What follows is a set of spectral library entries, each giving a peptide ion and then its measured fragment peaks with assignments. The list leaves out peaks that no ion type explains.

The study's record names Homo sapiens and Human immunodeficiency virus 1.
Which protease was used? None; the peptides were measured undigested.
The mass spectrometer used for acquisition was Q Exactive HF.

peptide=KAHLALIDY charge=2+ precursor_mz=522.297
m/z: 84.081; Int: 0.294 "imm(K-NH3)"
m/z: 86.097; Int: 1.000 "imm(L/I)"
m/z: 110.071; Int: 0.102 "imm(H)"
m/z: 136.076; Int: 0.348 "imm(Y)"
m/z: 182.081; Int: 0.722 "y1"
m/z: 185.128; Int: 0.066 "LA internal"
m/z: 200.139; Int: 0.052 "b2"
m/z: 201.123; Int: 0.071 "ID-CO internal"
m/z: 229.118; Int: 0.149 "ID internal"
m/z: 251.150; Int: 0.105 "HL internal"
m/z: 279.098; Int: 0.161 "y2-H2O"
m/z: 297.108; Int: 0.664 "y2"
m/z: 298.213; Int: 0.061 "LAL internal"
m/z: 319.188; Int: 0.051 "b3-H2O"
m/z: 322.188; Int: 0.100 "AHL internal"
m/z: 337.199; Int: 0.080 "b3"
m/z: 342.202; Int: 0.056 "LID internal"
m/z: 435.272; Int: 0.075 "HLAL internal"
m/z: 450.283; Int: 0.107 "b4"
m/z: 606.409; Int: 0.181 "a6"
m/z: 634.404; Int: 0.782 "b6"
m/z: 719.493; Int: 0.192 "a7"
m/z: 747.488; Int: 0.316 "b7"
m/z: 862.515; Int: 0.299 "b8"
Assignment confidence: 99%